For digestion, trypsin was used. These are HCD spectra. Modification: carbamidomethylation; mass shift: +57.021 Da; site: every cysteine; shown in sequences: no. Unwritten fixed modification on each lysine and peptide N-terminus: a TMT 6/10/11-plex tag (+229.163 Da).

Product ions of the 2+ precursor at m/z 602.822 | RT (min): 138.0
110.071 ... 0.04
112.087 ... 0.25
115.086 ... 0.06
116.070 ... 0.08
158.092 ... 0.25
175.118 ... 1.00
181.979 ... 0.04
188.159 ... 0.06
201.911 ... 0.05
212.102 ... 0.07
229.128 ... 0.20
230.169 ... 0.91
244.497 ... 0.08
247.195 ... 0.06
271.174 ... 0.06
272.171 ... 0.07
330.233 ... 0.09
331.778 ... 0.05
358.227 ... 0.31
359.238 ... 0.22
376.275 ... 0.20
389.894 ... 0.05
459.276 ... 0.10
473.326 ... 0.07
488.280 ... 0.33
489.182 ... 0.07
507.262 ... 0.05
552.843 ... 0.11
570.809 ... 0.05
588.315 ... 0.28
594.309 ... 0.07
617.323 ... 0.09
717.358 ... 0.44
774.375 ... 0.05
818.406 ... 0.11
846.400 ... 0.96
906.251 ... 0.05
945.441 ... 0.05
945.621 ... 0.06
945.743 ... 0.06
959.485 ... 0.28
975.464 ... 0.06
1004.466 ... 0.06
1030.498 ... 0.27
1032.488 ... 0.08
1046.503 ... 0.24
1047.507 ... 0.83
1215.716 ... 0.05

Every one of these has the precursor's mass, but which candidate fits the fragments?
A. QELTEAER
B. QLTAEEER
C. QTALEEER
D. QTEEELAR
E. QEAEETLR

D fits best.

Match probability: 0.99
Interpreted peaks:
112.09,imm(R-NH3)
158.09,y1-NH3
175.12,y1
229.13,y2-NH3
230.17,cleaved tag
330.23,a1
358.23,b1
359.24,y3
459.28,b2
488.28,y4
489.18,int(TEEE)
588.32,b3
594.31,prec-NH3++
617.32,y5
717.36,b4
818.41,a5
846.40,b5
959.49,b6